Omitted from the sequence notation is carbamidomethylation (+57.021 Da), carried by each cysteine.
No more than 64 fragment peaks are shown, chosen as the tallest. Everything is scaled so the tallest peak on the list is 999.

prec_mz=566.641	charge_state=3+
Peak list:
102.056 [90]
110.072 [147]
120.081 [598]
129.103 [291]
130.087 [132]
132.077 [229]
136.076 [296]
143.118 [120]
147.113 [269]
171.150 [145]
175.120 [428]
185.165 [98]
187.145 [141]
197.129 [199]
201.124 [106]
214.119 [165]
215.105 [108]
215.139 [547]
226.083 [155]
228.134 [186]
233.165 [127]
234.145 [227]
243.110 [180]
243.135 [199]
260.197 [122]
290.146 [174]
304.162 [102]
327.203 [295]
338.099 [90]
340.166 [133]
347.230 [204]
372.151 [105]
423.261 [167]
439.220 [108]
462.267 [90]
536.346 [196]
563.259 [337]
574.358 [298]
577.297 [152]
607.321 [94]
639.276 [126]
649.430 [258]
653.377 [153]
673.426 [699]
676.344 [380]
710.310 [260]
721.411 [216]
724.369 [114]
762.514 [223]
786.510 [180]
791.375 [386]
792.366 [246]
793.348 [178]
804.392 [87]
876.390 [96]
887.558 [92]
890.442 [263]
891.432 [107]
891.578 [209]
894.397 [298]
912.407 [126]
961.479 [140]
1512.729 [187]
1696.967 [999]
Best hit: GLSHEDATTIVNIISK [almost certain, 99%]
Mods: none; Calculated mass: 1696.8996 Da; Intensity explained: 32%; Bonds covered: 9 of 15; Observed mass: 1696.901 Da
Fragment matches: 102.056 imm(E) | 110.072 imm(H) | 129.103 y1-H2O | 130.087 y1-NH3 | 143.118 a2 | 147.113 y1 | 234.145 y2 | 327.203 int IVN | 347.230 y3 | 574.358 y5 | 639.276 b6 | 673.426 y6 | 676.344 b13(2+) | 710.310 b7 | 786.510 y7 | 793.348 b8-H2O | 887.558 y8 | 894.397 b9-H2O | 912.407 b9

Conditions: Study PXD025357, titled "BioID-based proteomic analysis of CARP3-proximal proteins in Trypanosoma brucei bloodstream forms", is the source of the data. The sample analysed here came from Trypanosoma brucei. Sample conditions: material: cells; time: bloodstream form. The enzyme used for digestion was trypsin. Data acquired on Q Exactive. Fragment m/z values are singly charged equivalents where a charge could be assigned, and as recorded otherwise.